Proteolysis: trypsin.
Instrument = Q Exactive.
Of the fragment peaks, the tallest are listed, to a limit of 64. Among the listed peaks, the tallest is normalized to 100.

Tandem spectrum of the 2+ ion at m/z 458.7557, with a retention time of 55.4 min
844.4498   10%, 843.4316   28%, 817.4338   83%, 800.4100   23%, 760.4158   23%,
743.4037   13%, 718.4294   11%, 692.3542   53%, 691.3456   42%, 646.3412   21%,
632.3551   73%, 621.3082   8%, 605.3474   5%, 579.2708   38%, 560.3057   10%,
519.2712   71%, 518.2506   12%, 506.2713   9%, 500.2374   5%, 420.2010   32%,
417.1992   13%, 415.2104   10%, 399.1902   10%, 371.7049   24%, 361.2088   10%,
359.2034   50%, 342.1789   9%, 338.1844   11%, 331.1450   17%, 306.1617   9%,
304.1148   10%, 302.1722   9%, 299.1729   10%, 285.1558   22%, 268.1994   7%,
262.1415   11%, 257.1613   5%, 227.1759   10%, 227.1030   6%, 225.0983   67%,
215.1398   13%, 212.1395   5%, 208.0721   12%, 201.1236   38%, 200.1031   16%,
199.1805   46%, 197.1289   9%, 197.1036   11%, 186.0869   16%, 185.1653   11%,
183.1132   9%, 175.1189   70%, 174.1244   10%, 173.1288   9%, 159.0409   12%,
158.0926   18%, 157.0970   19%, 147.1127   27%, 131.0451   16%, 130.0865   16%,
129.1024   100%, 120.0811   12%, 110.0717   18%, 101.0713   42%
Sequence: VGQLVNMR, probability 99%
Precursor mass error: +0.9 ppm
Explained intensity: 41%
Bond coverage: 7 of 7
Neutral mass: 915.497 Da
Order not fixed by the main ion series: none
Marked peaks:
101.0713  Imm-Q
129.1024  a(2)
157.0970  b(2)
158.0926  y(1)-NH3
175.1189  y(1)
257.1613  a(3)
285.1558  b(3)
299.1729  internal GQL
306.1617  y(2)
420.2010  y(3)
519.2712  y(4)
632.3551  y(5)
760.4158  y(6)
800.4100  y(7)-NH3
817.4338  y(7)